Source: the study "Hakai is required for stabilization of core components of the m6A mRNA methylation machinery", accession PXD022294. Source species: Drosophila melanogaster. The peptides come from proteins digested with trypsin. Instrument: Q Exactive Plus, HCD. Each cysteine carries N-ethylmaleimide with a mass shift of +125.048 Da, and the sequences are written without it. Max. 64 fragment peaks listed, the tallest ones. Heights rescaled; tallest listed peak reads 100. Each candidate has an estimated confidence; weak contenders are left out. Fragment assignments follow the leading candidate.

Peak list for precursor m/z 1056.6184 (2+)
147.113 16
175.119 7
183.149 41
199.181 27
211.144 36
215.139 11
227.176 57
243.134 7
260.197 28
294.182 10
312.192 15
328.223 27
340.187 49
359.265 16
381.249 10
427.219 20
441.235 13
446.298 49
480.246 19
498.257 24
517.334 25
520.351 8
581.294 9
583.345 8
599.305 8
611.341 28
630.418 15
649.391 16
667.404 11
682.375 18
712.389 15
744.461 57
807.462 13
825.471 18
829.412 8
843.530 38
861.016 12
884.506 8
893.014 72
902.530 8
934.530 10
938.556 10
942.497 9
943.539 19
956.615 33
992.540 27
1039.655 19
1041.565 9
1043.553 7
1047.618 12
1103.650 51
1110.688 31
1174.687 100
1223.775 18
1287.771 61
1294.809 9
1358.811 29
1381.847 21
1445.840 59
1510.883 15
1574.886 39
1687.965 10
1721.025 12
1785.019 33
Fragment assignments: y1 147.11, y2 260.20, y3 359.27, y4 446.30, y5 517.33, y6 630.42, y7 744.46, y8 843.53, y9 956.62, y10 1103.65, y11 1174.69, y12 1287.77, y13 1358.81, y14 1445.84, y15 1574.89, y16 1687.97, y17 1785.02, y17²⁺ 893.01, y18²⁺ 943.54, b2 227.18, b3 328.22, b6 667.40, b8 825.47, b9 938.56, y10-CH4SO 1039.66, y11-CH4SO 1110.69, y12-CH4SO 1223.78, y13-CH4SO 1294.81, y14-CH4SO 1381.85, y15-CH4SO 1510.88, y17-CH4SO 1721.03, y17-CH4SO²⁺ 861.02, y17-NH3²⁺ 884.51, y18-H2O²⁺ 934.53, b5-H2O 520.35, b6-H2O 649.39, b8-H2O 807.46, a2 199.18, prec-H2O²⁺ 1047.62, internal PI-CO 183.15, internal PI 211.14, internal LT 215.14, internal IE 243.13, internal LTP-H2O 294.18, internal LTP 312.19, internal PIE 340.19, internal PIES 427.22, internal TPIE 441.24, internal PIESA 498.26, internal PIESAL 611.34
Plausible peptides:
1. LLTPIESALAM[Oxidation]LVNLASVLK - 99%
Monoisotopic mass: 2111.2276 Da
Precursor mass error: -2.5 ppm
Bonds covered: 18 of 19
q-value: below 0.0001
Stretches of unproven order: none